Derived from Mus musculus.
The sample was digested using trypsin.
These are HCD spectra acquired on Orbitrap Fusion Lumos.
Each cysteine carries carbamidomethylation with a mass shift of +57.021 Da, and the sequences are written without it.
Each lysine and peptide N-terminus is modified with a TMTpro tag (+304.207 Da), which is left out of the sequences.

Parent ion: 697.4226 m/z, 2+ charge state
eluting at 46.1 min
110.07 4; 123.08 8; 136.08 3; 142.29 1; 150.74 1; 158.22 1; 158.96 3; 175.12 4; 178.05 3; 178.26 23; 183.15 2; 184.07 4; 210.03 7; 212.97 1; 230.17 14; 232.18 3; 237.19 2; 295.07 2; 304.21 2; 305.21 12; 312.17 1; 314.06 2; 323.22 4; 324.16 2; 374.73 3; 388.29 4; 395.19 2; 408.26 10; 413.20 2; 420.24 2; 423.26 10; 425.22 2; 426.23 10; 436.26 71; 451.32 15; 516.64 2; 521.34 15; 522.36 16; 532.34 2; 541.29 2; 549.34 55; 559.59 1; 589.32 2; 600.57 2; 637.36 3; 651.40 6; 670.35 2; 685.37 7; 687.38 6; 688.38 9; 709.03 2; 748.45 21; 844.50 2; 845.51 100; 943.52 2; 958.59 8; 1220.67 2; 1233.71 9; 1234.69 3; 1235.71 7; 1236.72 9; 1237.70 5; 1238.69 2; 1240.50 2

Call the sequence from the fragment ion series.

The precursor ion at m/z 697.4226 carries charge 2+, so its neutral mass is 1392.831 Da.

Here is the y series, read from the C-terminus and starting from water plus a proton (19.018):
y1 451.32: +432.30 = K(+304.21)
y2 522.36: +71.04 = A
y3 651.40: +129.04 = E
y4 748.45: +97.05 = P
y5 845.51: +97.06 = P
y6 958.59: +113.08 = L/I
From the last y ion to the intact peptide (MH+): 435.25 = M with the terminal +304.21

We read the b series from the N-terminus, starting from a proton (1.007):
b1 436.26: +435.25 = M with the terminal +304.21
b2 549.34: +113.08 = L/I
b? 943.52: +394.18 = residues not identified by this step
Taking water and the last b ion from MH+ leaves 432.31 = K(+304.21)

The peptide MIPPEAK is the match, with a theoretical mass of 1392.830 Da. Telling L from I takes more than these masses.

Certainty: 0.99
Marked peaks: tag ion at 305.21; int. PPE at 324.16; y4^2 at 374.73; int. PPEA at 395.19; a1 at 408.26; y5^2 at 423.26; b1 at 436.26; y1 at 451.32; a2 at 521.34; y2 at 522.36; b2 at 549.34; y3 at 651.40; y4 at 748.45; y5 at 845.51; b6 at 943.52; y6 at 958.59